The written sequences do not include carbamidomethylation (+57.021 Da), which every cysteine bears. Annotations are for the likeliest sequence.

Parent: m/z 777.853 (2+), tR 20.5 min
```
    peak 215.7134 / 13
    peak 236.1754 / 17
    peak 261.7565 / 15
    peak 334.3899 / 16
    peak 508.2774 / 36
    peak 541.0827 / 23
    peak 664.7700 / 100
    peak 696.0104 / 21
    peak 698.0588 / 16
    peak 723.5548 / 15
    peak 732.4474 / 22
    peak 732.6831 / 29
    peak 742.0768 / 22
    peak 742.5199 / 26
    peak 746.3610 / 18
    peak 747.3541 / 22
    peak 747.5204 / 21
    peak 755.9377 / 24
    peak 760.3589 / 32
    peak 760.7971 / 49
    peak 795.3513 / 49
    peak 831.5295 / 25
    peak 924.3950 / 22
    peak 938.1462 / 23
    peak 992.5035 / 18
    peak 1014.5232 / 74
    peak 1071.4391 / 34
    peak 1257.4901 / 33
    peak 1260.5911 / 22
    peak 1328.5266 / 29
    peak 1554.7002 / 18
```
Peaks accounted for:
y7: 795.35
y8 +E: 924.40
y9 +M[Oxidation]: 1071.44
y11 +GE: 1257.49
y12 +A: 1328.53
y12++: 664.77
b7: 760.36
p: 1554.70
Best match: ILAGEM[Oxidation]EPDEGSYK (confidence 0.90)
Intensity explained: 36%
Cleavages seen: 5 of 13
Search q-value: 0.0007
Neutral mass: 1553.691 Da
Residues the ladder does not order: G4-E5, P8-K14

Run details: Organism(s): Staphylococcus aureus. Recorded for this sample: strain: USA300 JE2; material: cells; medium: tryptic soy agar with 100 mM MgCl2; time: 24 h growth; extract: streptavidin enrichment of probe-labelled proteins. The peptides come from proteins digested with trypsin. The spectra come from LTQ Orbitrap, and fragmentation was by CID.